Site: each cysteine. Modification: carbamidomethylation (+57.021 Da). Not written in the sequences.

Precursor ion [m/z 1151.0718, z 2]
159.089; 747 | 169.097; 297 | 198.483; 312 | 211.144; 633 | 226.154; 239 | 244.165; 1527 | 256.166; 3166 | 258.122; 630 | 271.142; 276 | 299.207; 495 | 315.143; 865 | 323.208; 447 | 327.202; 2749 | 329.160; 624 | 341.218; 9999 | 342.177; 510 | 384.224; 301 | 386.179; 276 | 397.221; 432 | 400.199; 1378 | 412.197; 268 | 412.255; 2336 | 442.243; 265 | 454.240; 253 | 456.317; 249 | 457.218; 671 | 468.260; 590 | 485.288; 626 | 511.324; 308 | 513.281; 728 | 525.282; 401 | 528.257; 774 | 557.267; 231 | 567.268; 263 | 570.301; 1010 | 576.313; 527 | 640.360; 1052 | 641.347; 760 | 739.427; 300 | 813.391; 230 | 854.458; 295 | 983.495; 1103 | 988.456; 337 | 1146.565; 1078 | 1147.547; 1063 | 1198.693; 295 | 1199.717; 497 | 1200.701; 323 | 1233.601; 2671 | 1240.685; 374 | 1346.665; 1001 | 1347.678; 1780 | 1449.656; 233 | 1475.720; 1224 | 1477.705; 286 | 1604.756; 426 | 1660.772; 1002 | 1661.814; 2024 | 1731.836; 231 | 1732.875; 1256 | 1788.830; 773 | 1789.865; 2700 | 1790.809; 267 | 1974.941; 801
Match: AAIAWGAGQELSYEDVEVAPPK, probability 99%
Formula: C104H157N25O34
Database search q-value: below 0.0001
Protein's organism: Sordaria macrospora
Neutral mass: 2300.129 Da
Explained peaks: y3 at 341.218, b3 at 256.166, b4 at 327.202, y11 at 1233.601, y4 at 412.255, y2 at 244.165, y13 at 1475.720, y9 at 983.495, y10 at 1146.565, y6 at 640.360, b6 at 570.301, y12 at 1346.665, internal AWG at 315.143, y18 at 1974.941, y17 at 1788.830, b7 at 641.347, Imm-W at 159.089, b5 at 513.281, internal AW at 258.122, a5 at 485.288, a4 at 299.207, y3-H2O at 323.208, y5 at 511.324, y7 at 739.427, internal AP at 169.097, y8 at 854.458, internal AWGA at 386.179, b17 at 1790.809, internal AIAW at 442.243, y2-H2O at 226.154, y16 at 1731.836

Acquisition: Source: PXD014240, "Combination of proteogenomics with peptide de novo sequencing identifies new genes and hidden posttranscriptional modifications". Sample organism: Sordaria macrospora. Experimental condition: strain: R19027 (wild type); genotype: wild type; genome: PRJNA391581; material: mycelium; time: 7 days; medium: BMM liquid medium; method: trypsin digestion, pH 8. Digest: trypsin.